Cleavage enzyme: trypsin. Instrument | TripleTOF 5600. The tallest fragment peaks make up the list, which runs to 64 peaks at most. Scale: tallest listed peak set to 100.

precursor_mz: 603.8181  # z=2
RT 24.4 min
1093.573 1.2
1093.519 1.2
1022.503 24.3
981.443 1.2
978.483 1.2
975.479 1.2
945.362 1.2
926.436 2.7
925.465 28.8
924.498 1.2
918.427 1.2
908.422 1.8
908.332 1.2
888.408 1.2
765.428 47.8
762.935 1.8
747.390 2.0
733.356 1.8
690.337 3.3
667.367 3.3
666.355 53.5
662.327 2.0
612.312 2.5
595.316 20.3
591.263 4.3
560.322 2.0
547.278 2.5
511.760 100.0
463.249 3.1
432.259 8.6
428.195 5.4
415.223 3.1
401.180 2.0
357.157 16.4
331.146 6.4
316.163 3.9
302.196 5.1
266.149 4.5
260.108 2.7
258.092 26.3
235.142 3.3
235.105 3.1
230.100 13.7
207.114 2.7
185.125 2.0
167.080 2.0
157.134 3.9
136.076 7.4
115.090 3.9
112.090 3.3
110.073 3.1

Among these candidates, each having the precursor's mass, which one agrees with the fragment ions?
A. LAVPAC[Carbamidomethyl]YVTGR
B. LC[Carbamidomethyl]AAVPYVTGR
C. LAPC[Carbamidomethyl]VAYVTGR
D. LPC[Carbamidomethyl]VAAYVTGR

Choose C, LAPC[Carbamidomethyl]VAYVTGR. Matches among the b and y ions: 8 for A, 5 for B, 11 for C and 6 for D.

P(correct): 99%
Fragment matches: 136.076 is imm. Y | 157.134 is a2 | 185.125 is b2 | 207.114 is internal AY-CO | 235.105 is internal AY | 258.092 is internal PC[Carbamidomethyl] | 260.108 is internal C[Carbamidomethyl]V | 316.163 is y3-NH3 | 357.157 is internal PC[Carbamidomethyl]V | 415.223 is y4-NH3 | 428.195 is internal APC[Carbamidomethyl]V | 432.259 is y4 | 511.760 is y9 2+ | 547.278 is y10 2+ | 595.316 is y5 | 612.312 is b6 | 666.355 is y6 | 765.428 is y7 | 908.422 is y8-NH3 | 925.465 is y8 | 975.479 is b9 | 1022.503 is y9